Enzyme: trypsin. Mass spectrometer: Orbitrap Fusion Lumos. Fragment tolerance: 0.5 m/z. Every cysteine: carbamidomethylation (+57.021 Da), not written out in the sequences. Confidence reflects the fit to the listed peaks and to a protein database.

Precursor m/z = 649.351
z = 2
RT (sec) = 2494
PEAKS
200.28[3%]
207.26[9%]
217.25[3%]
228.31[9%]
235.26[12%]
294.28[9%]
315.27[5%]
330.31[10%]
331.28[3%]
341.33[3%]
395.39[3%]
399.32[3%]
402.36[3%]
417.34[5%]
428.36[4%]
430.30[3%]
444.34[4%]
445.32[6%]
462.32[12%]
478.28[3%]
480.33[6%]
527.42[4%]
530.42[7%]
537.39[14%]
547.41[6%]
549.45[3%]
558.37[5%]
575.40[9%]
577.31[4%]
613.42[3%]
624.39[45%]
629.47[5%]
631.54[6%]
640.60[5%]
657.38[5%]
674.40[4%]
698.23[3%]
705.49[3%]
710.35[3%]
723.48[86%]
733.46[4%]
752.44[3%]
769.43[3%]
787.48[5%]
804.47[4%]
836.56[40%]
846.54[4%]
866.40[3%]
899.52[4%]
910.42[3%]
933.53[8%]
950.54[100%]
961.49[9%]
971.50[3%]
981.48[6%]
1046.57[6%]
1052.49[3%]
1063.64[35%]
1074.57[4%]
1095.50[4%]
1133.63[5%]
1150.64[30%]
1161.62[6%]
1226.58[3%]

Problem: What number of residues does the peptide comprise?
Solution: Residue count: 11.

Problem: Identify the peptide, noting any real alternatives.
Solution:
1. FSINIVSGWFK, 99%

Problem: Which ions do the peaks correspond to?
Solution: y8 at 950.54; y6 at 723.48; y5 at 624.39; y7 at 836.56; y9 at 1063.64; y10 at 1150.64; y4 at 537.39; b4 at 462.32; b2 at 235.26; b3-18 at 330.31; y2 at 294.28; a2 at 207.26; b5 at 575.40; y8-17 at 933.53; a5 at 547.41; b4-17 at 445.32; y3 at 480.33; y9-17 at 1046.57; b5-17 at 558.37; b6-17 at 657.38; b4-18 at 444.34; b6 at 674.40; a7 at 733.46; b2-18 at 217.25; y6-18 at 705.49